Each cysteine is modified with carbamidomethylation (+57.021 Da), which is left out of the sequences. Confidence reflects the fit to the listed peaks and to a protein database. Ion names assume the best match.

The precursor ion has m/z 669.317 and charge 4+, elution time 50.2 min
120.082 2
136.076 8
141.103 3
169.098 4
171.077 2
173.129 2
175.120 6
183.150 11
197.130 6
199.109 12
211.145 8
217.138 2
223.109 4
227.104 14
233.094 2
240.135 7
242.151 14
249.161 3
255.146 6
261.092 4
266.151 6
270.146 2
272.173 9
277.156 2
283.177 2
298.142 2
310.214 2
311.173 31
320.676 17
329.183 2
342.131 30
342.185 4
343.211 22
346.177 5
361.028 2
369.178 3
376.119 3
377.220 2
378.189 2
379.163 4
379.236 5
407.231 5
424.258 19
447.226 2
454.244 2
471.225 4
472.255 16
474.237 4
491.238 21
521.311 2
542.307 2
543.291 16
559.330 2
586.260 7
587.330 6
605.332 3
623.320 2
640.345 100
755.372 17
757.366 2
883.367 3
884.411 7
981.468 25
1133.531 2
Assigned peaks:
m/z 175.120: y1 +R
m/z 272.173: y2 +P
m/z 343.211: y3 +A
m/z 472.255: y4 +E
m/z 543.291: y5 +A
m/z 640.345: y6 +P
m/z 320.676: y6^2+
m/z 755.372: y7 +D
m/z 378.189: y7^2+
m/z 884.411: y8 +E
m/z 981.468: y9 +P
m/z 491.238: y9^2+
m/z 242.151: b3 +GAI
m/z 605.332: b6 +YSI
m/z 255.146: y2-NH3
m/z 454.244: y4-H2O
m/z 623.320: y6-NH3
m/z 474.237: b5-H2O
m/z 141.103: int(PA-CO)
m/z 169.098: int(PA)
m/z 183.150: int(IP-CO)
m/z 199.109: int(TP)
m/z 211.145: int(IP)
m/z 227.104: int(PE)
m/z 233.094: int(ME-CO)
m/z 249.161: int(IY-CO)
m/z 261.092: int(ME)
m/z 277.156: int(IY)
m/z 298.142: int(PAE)
m/z 342.131: int(PED)
m/z 342.185: int(PIM)
m/z 369.178: int(PAEA)
m/z 376.119: int(MED)
m/z 586.260: int(PIMED)
m/z 136.076: immonium Y
Rank 1: GAIYSIPIMEDGGGGSSTPEDPAEAPR, 0.90
Mods: none | Monoisotopic mass: 2673.2228 Da | Share of listed intensity explained: 75% | Backbone bonds with an ion: 11 of 26 | Source protein: Brevican core protein (BCAN, Q96GW7) | Residues the ladder does not order: G1-I3, Y4-I6, P7-T18

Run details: The sample is from Homo sapiens. Protein cleavage by trypsin. The spectra were recorded with HCD fragmentation.